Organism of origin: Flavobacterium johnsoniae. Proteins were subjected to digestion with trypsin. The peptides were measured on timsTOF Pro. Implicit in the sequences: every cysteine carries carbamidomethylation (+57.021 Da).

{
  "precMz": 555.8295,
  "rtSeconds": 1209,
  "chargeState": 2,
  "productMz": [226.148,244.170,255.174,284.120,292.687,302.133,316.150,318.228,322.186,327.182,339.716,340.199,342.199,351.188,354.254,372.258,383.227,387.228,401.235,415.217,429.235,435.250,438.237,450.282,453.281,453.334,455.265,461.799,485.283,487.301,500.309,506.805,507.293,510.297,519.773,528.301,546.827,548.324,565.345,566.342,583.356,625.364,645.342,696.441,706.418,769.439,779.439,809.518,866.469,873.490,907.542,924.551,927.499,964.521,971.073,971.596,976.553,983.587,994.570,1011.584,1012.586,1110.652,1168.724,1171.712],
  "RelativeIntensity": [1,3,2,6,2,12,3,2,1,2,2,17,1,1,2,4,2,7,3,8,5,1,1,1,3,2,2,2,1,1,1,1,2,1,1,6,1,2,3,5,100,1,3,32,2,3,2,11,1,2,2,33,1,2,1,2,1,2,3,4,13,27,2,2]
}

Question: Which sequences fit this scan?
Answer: VSDLLPNKPK
Probability correct: 0.99

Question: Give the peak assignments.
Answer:
y2 244.170
b3-H2O 284.120
b3 302.133
internal-SDL 316.150
internal-PNK 340.199
y3 372.258
b4 415.217
internal-SDLL 429.235
internal-LPNK 453.281
a5 500.309
b5-H2O 510.297
b5 528.301
precursor-H2O²⁺ 546.827
y5 583.356
b6 625.364
y6 696.441
y7 809.518
y8-NH3 907.542
y8 924.551
y9-NH3 994.570
y9 1011.584
precursor 1110.652

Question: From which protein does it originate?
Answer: tRNA nucleotidyltransferase (CCA-adding enzyme) (SAMN05444388_102480, A0A1M5JE57), residues 83 to 92 (shared; other genes: 1).

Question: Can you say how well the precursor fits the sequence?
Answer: The deviation from the calculated m/z of 555.8295 is 0.0 ppm.